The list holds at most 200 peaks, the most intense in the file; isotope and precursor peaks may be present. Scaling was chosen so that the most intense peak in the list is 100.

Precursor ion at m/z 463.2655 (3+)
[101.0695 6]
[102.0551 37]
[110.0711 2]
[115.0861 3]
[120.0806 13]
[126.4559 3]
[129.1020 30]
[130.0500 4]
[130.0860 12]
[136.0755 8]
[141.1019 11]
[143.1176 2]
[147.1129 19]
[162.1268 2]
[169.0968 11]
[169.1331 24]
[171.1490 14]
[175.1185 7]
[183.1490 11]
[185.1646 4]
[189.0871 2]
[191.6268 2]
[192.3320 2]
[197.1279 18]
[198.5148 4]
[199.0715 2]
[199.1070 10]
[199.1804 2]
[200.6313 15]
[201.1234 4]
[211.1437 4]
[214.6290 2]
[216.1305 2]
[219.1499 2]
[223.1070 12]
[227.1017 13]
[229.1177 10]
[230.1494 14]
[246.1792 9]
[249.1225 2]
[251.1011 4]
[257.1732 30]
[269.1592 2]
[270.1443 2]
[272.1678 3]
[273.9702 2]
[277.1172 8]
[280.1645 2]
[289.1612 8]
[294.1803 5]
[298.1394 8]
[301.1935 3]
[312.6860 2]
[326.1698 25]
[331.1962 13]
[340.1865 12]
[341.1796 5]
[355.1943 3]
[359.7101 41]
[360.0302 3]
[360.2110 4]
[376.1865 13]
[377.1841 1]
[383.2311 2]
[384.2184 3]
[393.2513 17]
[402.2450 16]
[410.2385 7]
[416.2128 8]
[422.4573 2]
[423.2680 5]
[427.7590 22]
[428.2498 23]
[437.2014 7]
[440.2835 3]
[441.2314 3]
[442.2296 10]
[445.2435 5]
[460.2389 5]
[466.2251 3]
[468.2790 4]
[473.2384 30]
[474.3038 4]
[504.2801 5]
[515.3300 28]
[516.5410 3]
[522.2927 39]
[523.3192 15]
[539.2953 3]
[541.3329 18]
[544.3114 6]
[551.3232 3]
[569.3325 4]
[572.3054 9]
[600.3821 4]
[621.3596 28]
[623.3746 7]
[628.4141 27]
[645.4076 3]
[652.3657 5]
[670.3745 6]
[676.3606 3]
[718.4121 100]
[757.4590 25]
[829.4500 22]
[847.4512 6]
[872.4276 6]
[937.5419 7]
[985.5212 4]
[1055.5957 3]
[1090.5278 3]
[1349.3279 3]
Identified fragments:
147.1129,y1
246.1792,y2
393.2513,y3
197.1279,y3 2+
522.2927,y4
621.3596,y5
718.4121,y6
359.7101,y6 2+
847.4512,y7
230.1494,b2
331.1962,b3
428.2498,b4
214.6290,b4 2+
541.3329,b5
670.3745,b6
384.2184,b7 2+
129.1020,y1-H2O
130.0860,y1-NH3
504.2801,y4-H2O
829.4500,y7-H2O
410.2385,b4-H2O
523.3192,b5-H2O
652.3657,b6-H2O
326.1698,internal EPV
340.1865,internal PIE
376.1865,internal VEF
440.2835,internal KTPI
441.2314,internal TPIE
473.2384,internal PVEF
572.3054,internal PVEFV
102.0551,Imm-E
120.0806,Imm-F
360.2110,y6 2+ isotope
What it could be:
* TKTPIEPVEFVK 99%
Precursor error: -0.9 ppm
Bond coverage: 10 of 11
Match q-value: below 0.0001
Taxon: Sordaria macrospora
Observed mass: 1386.775 Da
Order not shown by the fragments: T1-K2
Probably mixed in: APEILLGGR (2+), giving b2 169.0968, y1 175.1185, y3 289.1612, b3 298.1394, y4 402.2450, y5 515.3300, y6 628.4141, y7 757.4590

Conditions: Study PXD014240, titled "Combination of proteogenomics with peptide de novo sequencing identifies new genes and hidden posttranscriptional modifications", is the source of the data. Organism(s): Sordaria macrospora. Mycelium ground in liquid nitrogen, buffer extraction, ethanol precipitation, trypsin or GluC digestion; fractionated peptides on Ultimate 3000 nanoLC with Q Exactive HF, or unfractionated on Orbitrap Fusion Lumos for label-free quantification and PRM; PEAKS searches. Recorded for this sample: strain: R19027 (wild type); genotype: wild type; genome: PRJNA391581; material: mycelium; time: 7 days; medium: BMM liquid medium; method: trypsin digestion, pH 8. The sample was digested using trypsin.